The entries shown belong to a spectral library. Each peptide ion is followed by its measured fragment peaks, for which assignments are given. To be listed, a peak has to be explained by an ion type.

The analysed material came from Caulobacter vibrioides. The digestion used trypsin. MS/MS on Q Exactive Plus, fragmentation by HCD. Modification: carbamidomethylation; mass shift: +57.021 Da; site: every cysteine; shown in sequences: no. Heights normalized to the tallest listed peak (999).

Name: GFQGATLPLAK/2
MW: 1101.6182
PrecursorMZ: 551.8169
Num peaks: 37
84.045 331 immonium Q-NH3
84.081 73 immonium K-NH3
86.097 379 immonium L/I
101.071 909 immonium Q
120.081 425 immonium F
129.102 147 y1-H2O
130.086 59 y1-NH3
147.113 148 y1
157.133 31 LA-CO internal
177.102 999 a2
183.149 56 LP-CO internal
185.128 36 LA internal
186.088 58 QG internal
187.144 25 TL-CO internal
200.139 37 y2-H2O
205.097 282 b2
211.144 89 LP internal
212.104 45 GAT-H2O internal
215.139 29 TL internal
218.150 224 y2
230.112 55 GAT internal
257.124 28 QGA internal
276.134 41 FQ internal
282.181 128 PLA internal
305.160 26 a3
331.234 32 y3
333.155 68 b3
390.175 33 b4
410.276 35 y4-H2O
428.286 956 y4
440.766 323 y9-H2O++
541.369 106 y5
642.417 140 y6
713.455 85 y7
770.477 432 y8
881.509 103 y9-NH3
898.539 49 y9
Reliability: high